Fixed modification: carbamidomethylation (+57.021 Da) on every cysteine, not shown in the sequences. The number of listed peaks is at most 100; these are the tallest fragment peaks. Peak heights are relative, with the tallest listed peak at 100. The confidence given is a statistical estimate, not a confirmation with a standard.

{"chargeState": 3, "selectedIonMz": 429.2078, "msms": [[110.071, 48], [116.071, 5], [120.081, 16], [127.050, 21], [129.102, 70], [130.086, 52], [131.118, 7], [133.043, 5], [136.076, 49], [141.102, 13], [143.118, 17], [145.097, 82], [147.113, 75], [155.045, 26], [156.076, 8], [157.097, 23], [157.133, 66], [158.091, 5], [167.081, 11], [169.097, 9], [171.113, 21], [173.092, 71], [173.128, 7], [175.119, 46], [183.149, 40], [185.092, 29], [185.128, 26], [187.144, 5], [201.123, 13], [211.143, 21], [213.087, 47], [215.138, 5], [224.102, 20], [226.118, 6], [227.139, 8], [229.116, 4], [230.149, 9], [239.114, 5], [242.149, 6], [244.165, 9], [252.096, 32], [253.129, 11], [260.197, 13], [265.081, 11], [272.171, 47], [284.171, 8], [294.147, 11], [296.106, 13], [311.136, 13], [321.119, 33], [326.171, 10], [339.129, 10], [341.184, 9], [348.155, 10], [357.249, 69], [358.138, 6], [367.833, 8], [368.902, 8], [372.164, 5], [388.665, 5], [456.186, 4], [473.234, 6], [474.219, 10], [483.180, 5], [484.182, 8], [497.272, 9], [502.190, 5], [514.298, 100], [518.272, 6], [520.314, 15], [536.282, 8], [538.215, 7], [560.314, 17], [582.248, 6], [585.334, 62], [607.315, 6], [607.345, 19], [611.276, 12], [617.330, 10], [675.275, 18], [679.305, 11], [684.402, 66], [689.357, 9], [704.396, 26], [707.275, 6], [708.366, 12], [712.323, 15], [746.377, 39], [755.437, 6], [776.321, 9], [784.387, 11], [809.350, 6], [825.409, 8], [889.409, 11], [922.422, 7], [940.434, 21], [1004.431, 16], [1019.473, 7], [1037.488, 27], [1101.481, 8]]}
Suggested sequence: LAPDLTHDEM(+15.99)K
Probability: 0.99
Modifications: oxidation on M10 | Elemental formula: C54H88N14O20S | Calculated mass: 1284.6020 Da | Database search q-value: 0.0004 | Stretches of unproven order: L1-A2, D8-E9
Matched peaks: 110.07: immonium H; 129.10: y(1)-18; 130.09: y(1)-17; 147.11: y(1); 157.13: a(2); 185.13: b(2); 230.15: y(2)-64; 294.15: y(2); 367.83: y(9)^3; 388.67: y(6)^2; 474.22: y(4)-64; 538.22: y(4); 611.28: y(5)-64; 675.28: y(5); 712.32: y(6)-64; 776.32: y(6); 825.41: y(7)-64; 889.41: y(7); 940.43: y(8)-64; 1004.43: y(8); 1037.49: y(9)-64; 1101.48: y(9)

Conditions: The study covers Spodoptera frugiperda and Trichoplusia ni. Recorded for this sample: strain: Sf21; material: cells; extract: tryptic peptides, high pH reversed-phase prefractionated; method: MaxQuant Andromeda peak list, HCD FTMS. For digestion, trypsin was used. Fragment m/z values are singly charged equivalents where a charge could be assigned, and as recorded otherwise.